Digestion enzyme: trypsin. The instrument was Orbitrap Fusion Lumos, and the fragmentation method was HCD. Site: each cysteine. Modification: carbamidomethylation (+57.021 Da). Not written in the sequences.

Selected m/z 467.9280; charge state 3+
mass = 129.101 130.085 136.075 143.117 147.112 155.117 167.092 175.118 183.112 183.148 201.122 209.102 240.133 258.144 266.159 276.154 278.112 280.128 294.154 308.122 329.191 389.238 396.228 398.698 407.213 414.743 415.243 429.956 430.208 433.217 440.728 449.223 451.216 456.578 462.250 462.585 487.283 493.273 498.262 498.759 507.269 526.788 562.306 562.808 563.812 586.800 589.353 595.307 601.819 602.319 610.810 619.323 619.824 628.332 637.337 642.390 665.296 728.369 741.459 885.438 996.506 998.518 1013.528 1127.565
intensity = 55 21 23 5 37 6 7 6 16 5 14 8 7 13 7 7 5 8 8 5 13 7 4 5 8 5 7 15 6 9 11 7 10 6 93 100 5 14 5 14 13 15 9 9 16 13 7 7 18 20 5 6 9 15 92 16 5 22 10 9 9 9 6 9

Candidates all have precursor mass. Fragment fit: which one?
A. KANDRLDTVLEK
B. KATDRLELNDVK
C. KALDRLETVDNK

The answer is A, KANDRLDTVLEK.

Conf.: very high
Labelled peaks:
| m/z | ion |
|---|---|
| 462.585 | precursor-NH3^3 13C |
| 462.250 | precursor-NH3^3 |
| 637.337 | y11^2 |
| 129.101 | y1-H2O |
| 147.112 | y1 |
| 130.085 | y1-NH3 |
| 602.319 | y10^2 13C |
| 601.819 | y10^2 |
| 563.812 | b10^2 |
| 183.112 | b2-NH3 |
| 628.332 | b11^2 |
| 201.122 | int. TV |
| 498.759 | b9-NH3^2 |
| 507.269 | b9^2 |
| 258.144 | y2-H2O |
| 996.506 | b9-NH3 |
| 619.824 | b11-NH3^2 |
| 407.213 | b7^2 |
| 589.353 | y5 |
| 389.238 | y3 |
| 276.154 | y2 |
| 449.223 | b8-NH3^2 |
| 1013.528 | b9 |
| 619.323 | b11-H2O^2 |
| 398.698 | b7-NH3^2 |
| 487.283 | y8^2 |
| 498.262 | b9-H2O^2 |